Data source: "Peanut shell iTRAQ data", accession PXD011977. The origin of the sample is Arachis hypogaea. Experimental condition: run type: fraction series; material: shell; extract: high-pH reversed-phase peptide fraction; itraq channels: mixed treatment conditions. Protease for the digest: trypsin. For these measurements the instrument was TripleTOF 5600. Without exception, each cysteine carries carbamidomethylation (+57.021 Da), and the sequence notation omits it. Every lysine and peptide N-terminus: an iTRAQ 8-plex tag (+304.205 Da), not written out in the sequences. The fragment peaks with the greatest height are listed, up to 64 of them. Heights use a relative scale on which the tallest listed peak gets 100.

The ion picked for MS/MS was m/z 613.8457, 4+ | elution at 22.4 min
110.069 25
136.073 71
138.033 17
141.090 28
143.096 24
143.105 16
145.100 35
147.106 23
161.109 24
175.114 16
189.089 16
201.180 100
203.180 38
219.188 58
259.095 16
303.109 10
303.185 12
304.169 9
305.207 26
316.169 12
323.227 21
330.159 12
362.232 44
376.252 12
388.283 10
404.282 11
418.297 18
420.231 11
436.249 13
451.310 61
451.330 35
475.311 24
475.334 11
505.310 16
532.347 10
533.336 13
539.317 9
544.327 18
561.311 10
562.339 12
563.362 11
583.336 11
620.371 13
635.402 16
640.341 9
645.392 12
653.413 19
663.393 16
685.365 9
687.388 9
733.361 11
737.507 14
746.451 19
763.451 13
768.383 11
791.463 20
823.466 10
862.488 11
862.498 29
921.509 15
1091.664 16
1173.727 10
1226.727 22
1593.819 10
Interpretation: GISTQAVNANTPILDTTK
Assignment confidence: 90%
Could also be: nothing close
Mass error: -10.5 ppm
Bond coverage: 8 of 17
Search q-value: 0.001
Precursor neutral mass: 2451.354 Da
Stretches of unproven order: S3-T4, V7-T11, P12-D15
Peak assignments: b1 362.232 | y1 451.310 | b2 475.311 | y3-H2O 635.402 | b4-H2O 645.392 | y3 653.413 | b4 663.393 | b5 791.463 | b6 862.498 | y7 1091.664